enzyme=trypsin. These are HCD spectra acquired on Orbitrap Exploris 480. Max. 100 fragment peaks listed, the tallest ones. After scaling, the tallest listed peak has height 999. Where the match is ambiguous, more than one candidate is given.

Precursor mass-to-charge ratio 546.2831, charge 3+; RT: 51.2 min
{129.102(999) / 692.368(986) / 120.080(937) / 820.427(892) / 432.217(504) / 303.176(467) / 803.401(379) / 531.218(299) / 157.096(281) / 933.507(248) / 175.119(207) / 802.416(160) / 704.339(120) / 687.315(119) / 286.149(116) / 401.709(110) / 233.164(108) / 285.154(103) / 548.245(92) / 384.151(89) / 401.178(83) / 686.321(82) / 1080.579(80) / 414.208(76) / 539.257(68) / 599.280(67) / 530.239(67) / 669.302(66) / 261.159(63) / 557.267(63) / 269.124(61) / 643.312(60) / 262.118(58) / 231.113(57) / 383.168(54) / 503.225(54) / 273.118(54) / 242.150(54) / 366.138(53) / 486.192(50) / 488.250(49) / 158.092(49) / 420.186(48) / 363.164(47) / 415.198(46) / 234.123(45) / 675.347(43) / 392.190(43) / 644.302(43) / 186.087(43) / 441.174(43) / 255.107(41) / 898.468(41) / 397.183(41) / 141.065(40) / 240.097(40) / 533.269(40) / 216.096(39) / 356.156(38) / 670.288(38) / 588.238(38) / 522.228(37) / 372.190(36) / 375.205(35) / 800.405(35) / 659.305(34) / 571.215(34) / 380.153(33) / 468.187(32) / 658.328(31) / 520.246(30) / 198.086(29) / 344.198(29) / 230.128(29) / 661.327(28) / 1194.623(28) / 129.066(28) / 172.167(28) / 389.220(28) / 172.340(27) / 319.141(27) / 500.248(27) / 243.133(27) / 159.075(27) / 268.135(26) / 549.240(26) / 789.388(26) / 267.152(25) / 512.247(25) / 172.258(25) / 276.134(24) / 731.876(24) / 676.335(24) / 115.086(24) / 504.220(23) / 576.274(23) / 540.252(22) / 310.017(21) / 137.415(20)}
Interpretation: GVQGTNFLQFLEQR
Certainty: very strong, 99%
Modified residues: none
Error: -5.8 ppm
Share of listed intensity explained: 75%
Explained peaks:
ion	m/z
Imm-F	120.080
a2	129.102
internal-GT-H2O	141.065
b2	157.096
y1-NH3	158.092
internal-GT	159.075
y1	175.119
internal-QG	186.087
internal-TN-H2O	198.086
internal-TN	216.096
internal-FL-CO	233.164
internal-NF-CO	234.123
internal-LQ	242.150
internal-LE	243.133
internal-GTN-H2O	255.107
internal-FL	261.159
internal-NF	262.118
internal-GTN	273.118
internal-QF	276.134
b3	285.154
y2-NH3	286.149
y2	303.176
internal-TNF	363.164
internal-QGTN	401.178
y6-H2O²⁺	401.709
y3-H2O	414.208
internal-GTNF	420.186
y3	432.217
b6-H2O	539.257
b6	557.267
y5-NH3	675.347
a7	676.335
b7-H2O	686.321
y5	692.368
b7	704.339
y12-H2O²⁺	731.876
y6-H2O	802.416
y6-NH3	803.401
y6	820.427
y7	933.507
y8	1080.579
y9	1194.623